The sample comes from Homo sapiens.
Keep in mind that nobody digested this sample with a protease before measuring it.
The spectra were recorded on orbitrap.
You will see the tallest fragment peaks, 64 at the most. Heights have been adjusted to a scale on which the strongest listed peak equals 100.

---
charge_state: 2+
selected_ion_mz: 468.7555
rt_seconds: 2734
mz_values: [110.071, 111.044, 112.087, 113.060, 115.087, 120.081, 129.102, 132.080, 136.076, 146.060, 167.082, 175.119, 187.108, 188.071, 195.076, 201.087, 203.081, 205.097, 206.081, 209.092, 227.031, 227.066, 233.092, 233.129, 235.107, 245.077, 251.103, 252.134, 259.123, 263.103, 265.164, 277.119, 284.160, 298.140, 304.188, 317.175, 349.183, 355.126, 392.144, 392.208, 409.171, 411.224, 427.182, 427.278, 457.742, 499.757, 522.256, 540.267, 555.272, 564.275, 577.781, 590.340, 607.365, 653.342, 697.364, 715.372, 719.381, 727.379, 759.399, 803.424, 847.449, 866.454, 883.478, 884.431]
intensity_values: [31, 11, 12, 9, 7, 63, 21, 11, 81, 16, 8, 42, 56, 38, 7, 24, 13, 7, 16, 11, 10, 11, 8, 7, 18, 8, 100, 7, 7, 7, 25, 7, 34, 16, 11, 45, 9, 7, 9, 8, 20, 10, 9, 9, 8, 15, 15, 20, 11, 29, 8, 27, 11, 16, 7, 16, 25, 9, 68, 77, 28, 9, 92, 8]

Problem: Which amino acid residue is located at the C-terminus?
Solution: That is alanine (A).

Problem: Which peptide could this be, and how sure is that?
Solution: EPAEILPPA, probability 99%

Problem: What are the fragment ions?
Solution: y2 187.108; y3 284.160; b3 298.140; b4 427.182; b5 540.267; b8 847.449; b2-H2O 209.092; b4-H2O 409.171; b5-H2O 522.256

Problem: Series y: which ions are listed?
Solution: y2 and y3.